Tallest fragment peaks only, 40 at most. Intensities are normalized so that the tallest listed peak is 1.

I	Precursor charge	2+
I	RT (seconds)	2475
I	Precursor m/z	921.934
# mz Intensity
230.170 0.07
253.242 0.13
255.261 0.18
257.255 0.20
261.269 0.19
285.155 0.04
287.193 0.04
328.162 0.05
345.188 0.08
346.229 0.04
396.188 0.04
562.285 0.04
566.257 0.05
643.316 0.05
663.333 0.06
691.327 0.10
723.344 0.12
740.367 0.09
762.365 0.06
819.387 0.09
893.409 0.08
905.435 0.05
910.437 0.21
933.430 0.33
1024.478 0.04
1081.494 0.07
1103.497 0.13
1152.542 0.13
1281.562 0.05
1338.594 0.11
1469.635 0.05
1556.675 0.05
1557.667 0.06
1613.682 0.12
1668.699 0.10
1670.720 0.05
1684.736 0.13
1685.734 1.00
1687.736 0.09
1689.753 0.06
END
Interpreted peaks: 230.17 -> whole tag | 287.19 -> b1 | 328.16 -> y3-NH3 | 345.19 -> y3 | 346.23 -> a2 | 396.19 -> int PP[+15.9949]GQ | 562.29 -> b4 | 566.26 -> int P[+15.9949]GPP[+15.9949]GQ | 643.32 -> y6 | 663.33 -> a5 | 691.33 -> b5 | 723.34 -> y7-NH3 | 740.37 -> y7 | 762.37 -> b6 | 819.39 -> b7 | 893.41 -> y9-NH3 | 905.44 -> a8 | 910.44 -> y9 | 933.43 -> b8 | 1024.48 -> y10 | 1081.49 -> y11 | 1103.50 -> b10 | 1152.54 -> y12 | 1338.59 -> y14 | 1469.64 -> y15 | 1556.68 -> y16 | 1557.67 -> y16 M+1
What it could be:
- [+229.1629]-GSMGEAGNP[+15.9949]GPP[+15.9949]GQP[+15.9949]GR - 0.75
Measured neutral mass: 1841.853 Da

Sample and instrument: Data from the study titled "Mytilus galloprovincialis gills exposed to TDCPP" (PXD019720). The specimen is from Mytilus galloprovincialis. The peptides result from digestion with trypsin. The data come from LTQ Orbitrap Elite.